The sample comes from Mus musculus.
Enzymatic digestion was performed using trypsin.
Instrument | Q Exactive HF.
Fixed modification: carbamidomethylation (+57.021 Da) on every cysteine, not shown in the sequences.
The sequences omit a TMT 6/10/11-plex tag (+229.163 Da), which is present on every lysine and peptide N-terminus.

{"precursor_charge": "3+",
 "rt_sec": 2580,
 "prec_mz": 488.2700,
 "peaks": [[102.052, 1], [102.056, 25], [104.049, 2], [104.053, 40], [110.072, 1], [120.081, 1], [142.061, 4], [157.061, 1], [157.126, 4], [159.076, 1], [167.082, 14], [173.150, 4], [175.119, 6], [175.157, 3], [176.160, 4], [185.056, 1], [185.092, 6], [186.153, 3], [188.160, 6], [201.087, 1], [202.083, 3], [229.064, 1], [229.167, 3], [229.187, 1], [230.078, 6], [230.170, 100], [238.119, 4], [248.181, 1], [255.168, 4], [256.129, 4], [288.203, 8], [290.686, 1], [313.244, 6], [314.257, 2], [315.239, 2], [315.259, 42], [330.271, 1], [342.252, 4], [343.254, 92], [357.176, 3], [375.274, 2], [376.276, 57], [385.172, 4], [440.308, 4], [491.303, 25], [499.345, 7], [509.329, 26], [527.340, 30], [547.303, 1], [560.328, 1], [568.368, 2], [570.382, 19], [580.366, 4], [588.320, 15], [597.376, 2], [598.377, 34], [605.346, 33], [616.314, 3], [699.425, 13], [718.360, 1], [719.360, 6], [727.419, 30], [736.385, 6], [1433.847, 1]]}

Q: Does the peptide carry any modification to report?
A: Negative.

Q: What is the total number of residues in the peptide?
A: The peptide is 9 residues long.

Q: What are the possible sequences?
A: IPSAEMNDK [high]

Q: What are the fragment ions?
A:
376.28	y1
491.30	y2
605.35	y3
736.39	y4
343.25	b1
440.31	b2
527.34	b3
598.38	b4
727.42	b5
588.32	y3-NH3
719.36	y4-NH3
509.33	b3-H2O
580.37	b4-H2O
315.26	a1
499.35	a3
570.38	a4
699.43	a5
159.08	int(SA)
167.08	int(PS-H2O)
185.09	int(PS)
201.09	int(AE)
202.08	int(ND-CO)
230.08	int(ND)
238.12	int(PSA-H2O)
256.13	int(PSA)
385.17	int(PSAE)
102.06	immonium E
104.05	immonium M
230.17	cleaved tag

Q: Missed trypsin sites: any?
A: No.

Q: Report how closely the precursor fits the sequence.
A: m/z calculated: 488.2707. Resulting error: -1.5 ppm.

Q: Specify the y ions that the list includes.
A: y1, y2, y3 and y4.